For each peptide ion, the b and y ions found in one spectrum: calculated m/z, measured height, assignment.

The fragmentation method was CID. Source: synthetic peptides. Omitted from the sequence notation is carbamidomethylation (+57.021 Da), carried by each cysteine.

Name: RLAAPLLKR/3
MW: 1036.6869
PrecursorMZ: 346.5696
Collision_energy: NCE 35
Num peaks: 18
175.119 100 y1+
208.653 90 y3++
255.163 180 b5++
270.192 20 b2+
303.214 380 y2+
311.705 30 b6++
313.721 529 y5++
341.230 300 b3+
384.758 70 y7++
412.267 999 b4+
416.298 659 y3+
432.295 10 b8++
441.300 80 y8++
509.319 10 b5+
529.382 210 y4+
622.404 160 b6+
626.435 60 y5+
735.488 20 b7+

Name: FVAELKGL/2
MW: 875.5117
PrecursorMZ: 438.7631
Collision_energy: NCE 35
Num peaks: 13
189.123 10 y2+
247.144 410 b2+
315.695 10 y6++
317.218 20 y3+
318.181 60 b3+
430.302 80 y4+
447.224 20 b4+
559.345 70 y5+
560.308 40 b5+
630.382 999 y6+
688.403 30 b6+
729.451 20 y7+
745.424 10 b7+

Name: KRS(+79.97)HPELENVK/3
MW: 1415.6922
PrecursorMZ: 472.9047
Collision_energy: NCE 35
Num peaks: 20
147.113 40 y1+
246.181 110 y2+
285.203 20 b2+
295.134 80 b4++
360.224 30 y3+
408.182 50 b6++
414.727 999 y7++
452.202 20 b3+
464.724 130 b7++
483.256 30 y8++
489.267 20 y4+
529.245 60 b8++
566.755 30 y9++
586.266 310 b9++
589.261 180 b4+
602.351 170 y5+
635.801 250 b10++
644.806 70 y10++
731.393 40 y6+
828.446 60 y7+